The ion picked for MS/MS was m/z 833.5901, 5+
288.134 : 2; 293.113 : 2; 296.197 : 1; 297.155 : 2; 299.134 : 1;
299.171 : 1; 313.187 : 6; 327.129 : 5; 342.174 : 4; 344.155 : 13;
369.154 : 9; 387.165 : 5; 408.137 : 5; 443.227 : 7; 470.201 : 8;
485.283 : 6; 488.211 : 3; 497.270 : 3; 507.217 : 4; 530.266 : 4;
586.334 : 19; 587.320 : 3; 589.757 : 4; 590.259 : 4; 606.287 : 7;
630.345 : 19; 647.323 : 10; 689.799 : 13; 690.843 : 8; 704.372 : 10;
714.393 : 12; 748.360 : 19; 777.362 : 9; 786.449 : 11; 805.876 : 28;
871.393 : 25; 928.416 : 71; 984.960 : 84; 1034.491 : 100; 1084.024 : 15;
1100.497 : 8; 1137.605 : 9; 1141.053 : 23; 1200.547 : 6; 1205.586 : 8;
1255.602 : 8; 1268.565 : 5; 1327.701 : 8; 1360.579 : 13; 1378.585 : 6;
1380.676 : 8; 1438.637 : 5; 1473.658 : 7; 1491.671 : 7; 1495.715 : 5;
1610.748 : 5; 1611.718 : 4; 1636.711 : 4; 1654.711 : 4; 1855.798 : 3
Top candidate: EAWTNKGPSYEDLYTQNVVINMDDQDDVHRPSLEGK, 0.90
Calculated monoisotopic mass: 4162.9178 Da
Explained intensity: 80%
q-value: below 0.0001
From protein: General transcription factor IIE subunit 1 (Gtf2e1, Q9D0D5)
Location: 237-272
Protein's organism: Mus musculus
Neutral mass: 4162.914 Da
Order not fixed by the main ion series: E1-W3, N5-D12, T15-Q16, Q25-D26, D27-H29, P31-K36
Annotated peaks: [(1034.491, "y18++"), (984.960, "y17++"), (928.416, "y16++"), (805.876, "y14++"), (871.393, "y15++"), (1141.053, "y20++"), (630.345, "y6"), (748.360, "y13++"), (1084.024, "y19++"), (344.155, "internal-TQN"), (689.799, "b12++"), (1360.579, "b12-H2O"), (786.449, "y7"), (1137.605, "y10"), (369.154, "b3-H2O"), (1380.676, "y12"), (470.201, "b4-H2O"), (690.843, "y12++"), (1255.602, "y22++"), (443.227, "internal-TQNV"), (1473.658, "b13-H2O"), (1491.671, "b13"), (1378.585, "b12"), (313.187, "internal-NVV"), (1495.715, "y13"), (387.165, "b3"), (1610.748, "y14"), (408.137, "internal-YED"), (507.217, "internal-YTQN"), (342.174, "internal-QNV"), (1654.711, "b14"), (1636.711, "b14-H2O"), (488.211, "b4"), (1855.798, "y16"), (293.113, "internal-YE"), (288.134, "internal-WT")]

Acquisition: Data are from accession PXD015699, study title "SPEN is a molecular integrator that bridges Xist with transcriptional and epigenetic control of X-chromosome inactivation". The specimen is from Mus musculus. Experimental condition: material: nuclear extract; extract: GFP-trap immunoprecipitate. The digestion used trypsin. The spectra come from Q Exactive HF-X, and fragmentation was by HCD.